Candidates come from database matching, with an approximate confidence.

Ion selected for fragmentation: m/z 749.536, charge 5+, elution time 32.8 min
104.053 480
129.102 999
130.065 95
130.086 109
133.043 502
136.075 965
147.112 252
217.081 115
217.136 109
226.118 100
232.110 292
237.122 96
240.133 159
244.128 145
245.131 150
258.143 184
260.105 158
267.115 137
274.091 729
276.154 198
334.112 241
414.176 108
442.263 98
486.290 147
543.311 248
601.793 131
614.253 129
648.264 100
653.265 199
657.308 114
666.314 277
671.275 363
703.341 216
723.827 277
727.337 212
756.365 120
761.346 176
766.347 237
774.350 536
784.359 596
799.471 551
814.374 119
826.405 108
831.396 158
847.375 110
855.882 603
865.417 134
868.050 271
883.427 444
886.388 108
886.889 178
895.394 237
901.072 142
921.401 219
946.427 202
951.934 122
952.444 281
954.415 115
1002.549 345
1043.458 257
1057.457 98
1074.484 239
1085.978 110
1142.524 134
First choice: EFHE[+57.0215]AIVC[+57.0215]VGMDKSEIMYTDEKQDQC[+57.0215]GPLEK
Confidence: very low, 35%
Not ruled out: EFH[+57.0215]EAIVC[+57.0215]VGMDKSEIMYTDEKQDQC[+57.0215]GPLEK (very low, 25%); [+57.0215]-EFHEAIVC[+57.0215]VGMDKSEIMYTDEKQDQC[+57.0215]GPLEK (very low, 10%); something else (very low, 30%)
Measured neutral mass: 3742.644 Da
Annotated peaks under the best match:
104.053 M immonium
129.102 y1-H2O
130.086 y1-NH3
133.043 C(cam) immonium
136.075 Y immonium
147.112 y1
217.081 internal SE
217.136 internal IM-CO
232.110 internal VC[+57.0215]-CO
244.128 internal DK
245.131 internal IM
258.143 y2-H2O
260.105 internal VC[+57.0215]
276.154 y2
414.176 b3
486.290 y4
543.311 y5
601.793 y10 2+
653.265 b5-H2O
657.308 y11-H2O 2+
666.314 y11 2+
671.275 b5
703.341 y6
723.827 y12 2+
756.365 a6
766.347 b6-H2O
774.350 y13 2+
784.359 b6
814.374 y7-NH3
831.396 y7
847.375 y14-NH3 2+
855.882 y14 2+
865.417 b7-H2O
868.050 y22 3+
883.427 b7
886.388 b15-H2O 2+
886.889 b15-NH3 2+
895.394 b15 2+
901.072 y23 3+
921.401 y15 2+
946.427 y8
951.934 b16 2+
954.415 y24 3+
1043.458 b8
1057.457 y9-NH3
1074.484 y9
1085.978 y18 2+
1142.524 b9

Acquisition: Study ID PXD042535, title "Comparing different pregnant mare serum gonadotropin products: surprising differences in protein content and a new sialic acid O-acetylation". The sample derives from Equus caballus. The study compares the protein composition and the site-specific N-glycosylation of four commercial pregnant mare serum gonadotropin (equine chorionic gonadotropin) products by proteomics. Each product is one run, analysed for protein identification and glycopeptides. Protease for the digest: trypsin. The spectra were recorded on Q Exactive.